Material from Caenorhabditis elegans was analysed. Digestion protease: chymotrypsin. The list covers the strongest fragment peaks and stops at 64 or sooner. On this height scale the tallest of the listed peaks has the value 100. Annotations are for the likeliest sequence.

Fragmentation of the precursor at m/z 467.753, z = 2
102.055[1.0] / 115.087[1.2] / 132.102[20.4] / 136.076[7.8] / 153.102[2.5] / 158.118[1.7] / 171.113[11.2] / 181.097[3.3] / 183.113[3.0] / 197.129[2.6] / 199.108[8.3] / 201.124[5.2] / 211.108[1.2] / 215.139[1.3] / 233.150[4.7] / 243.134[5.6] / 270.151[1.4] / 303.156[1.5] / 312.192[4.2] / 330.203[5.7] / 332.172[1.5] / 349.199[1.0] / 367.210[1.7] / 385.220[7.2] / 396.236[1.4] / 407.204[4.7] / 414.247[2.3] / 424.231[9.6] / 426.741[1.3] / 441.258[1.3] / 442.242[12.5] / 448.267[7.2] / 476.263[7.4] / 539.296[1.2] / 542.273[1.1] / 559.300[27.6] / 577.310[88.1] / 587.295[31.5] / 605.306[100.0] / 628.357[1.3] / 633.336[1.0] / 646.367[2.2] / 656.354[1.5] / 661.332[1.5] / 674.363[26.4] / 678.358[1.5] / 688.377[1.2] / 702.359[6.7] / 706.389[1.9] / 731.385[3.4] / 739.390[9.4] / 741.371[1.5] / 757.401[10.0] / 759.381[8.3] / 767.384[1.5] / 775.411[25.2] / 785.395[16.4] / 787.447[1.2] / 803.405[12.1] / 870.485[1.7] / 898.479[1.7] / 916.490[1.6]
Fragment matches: 132.102: y1 +L | 233.150: y2 +T | 330.203: y3 +P | 706.389: y6 +RGY | 385.220: b3 +EVR | 442.242: b4 +G | 605.306: b5 +Y | 303.156: b5++ | 702.359: b6 +P | 803.405: b7 +T | 215.139: y2-H2O | 312.192: y3-H2O | 688.377: y6-H2O | 787.447: y7-H2O | 211.108: b2-H2O | 367.210: b3-H2O | 424.231: b4-H2O | 587.295: b5-H2O | 785.395: b7-H2O | 102.055: a1 | 201.124: a2 | 414.247: a4 | 577.310: a5 | 674.363: a6 | 775.411: a7 | 171.113: PT-CO internal | 181.097: PT-H2O internal | 199.108: PT internal | 476.263: VRGY internal | 136.076: Y immonium
Best hit: EVRGYPTL, probability 0.50 or EVRGYPTI, probability 0.50
Measured neutral mass: 933.491 Da